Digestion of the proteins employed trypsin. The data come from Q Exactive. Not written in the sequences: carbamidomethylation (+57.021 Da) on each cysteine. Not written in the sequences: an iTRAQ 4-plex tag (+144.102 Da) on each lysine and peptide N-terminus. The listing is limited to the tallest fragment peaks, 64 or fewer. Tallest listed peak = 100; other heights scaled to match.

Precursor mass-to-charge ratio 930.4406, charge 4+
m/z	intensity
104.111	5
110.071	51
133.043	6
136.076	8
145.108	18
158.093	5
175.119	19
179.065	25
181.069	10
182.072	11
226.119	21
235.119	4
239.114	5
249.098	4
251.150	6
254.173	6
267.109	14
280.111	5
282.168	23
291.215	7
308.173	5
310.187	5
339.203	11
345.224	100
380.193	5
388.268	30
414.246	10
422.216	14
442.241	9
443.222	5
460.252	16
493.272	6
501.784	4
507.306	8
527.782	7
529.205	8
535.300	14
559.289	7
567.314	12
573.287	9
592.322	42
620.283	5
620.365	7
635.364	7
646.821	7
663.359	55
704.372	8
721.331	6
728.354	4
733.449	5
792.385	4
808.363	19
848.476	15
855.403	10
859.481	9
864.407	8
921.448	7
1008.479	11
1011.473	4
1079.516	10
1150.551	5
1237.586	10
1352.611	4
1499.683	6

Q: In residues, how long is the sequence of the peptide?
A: Number of residues: 31.

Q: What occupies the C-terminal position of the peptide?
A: R (arginine).

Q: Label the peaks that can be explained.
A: {"y1 +R": 175.119, "y3 +GL": 345.224, "y4 +N[+0.9840]": 460.252, "y5 +C": 620.283, "y6 +T": 721.331, "y7 +S": 808.363, "y8 +I": 921.448, "y9 +S": 1008.479, "y10 +A": 1079.516, "y11 +A": 1150.551, "y12 +S": 1237.586, "y13 +D": 1352.611, "y14 +F": 1499.683, "b1 +H": 282.168, "b4 +PQI": 620.365, "b5 +L": 733.449, "b6 +D": 848.476, "b7++ +H": 493.272, "b8++ +C": 573.287, "b9++ +F": 646.821, "b10++ +Y": 728.354, "b11++ +Q": 792.385, "b13++ +GS": 864.407, "y1-NH3": 158.093, "y4-H2O": 442.241, "y4-NH3": 443.222, "b13-H2O++": 855.403, "a1": 254.173, "internal-PQ": 226.119, "internal-HE-CO": 239.114, "internal-HE-H2O": 249.098, "internal-IH": 251.150, "internal-HE": 267.109, "internal-PQI": 339.203, "internal-IHE": 380.193, "internal-HEFD": 529.205, "internal-PQILD": 567.314, "internal-PQILDH": 704.372, "H immonium": 110.071, "C(cam) immonium": 133.043, "Y immonium": 136.076, "tag ion": 145.108}

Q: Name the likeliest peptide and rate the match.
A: HPQILDHCFYQGSIIHEFDSAASISTCN[+0.9840]GLR 98%

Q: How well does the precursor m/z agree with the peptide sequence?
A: The mass error is -2.5 ppm, as the calculated m/z is 930.4429.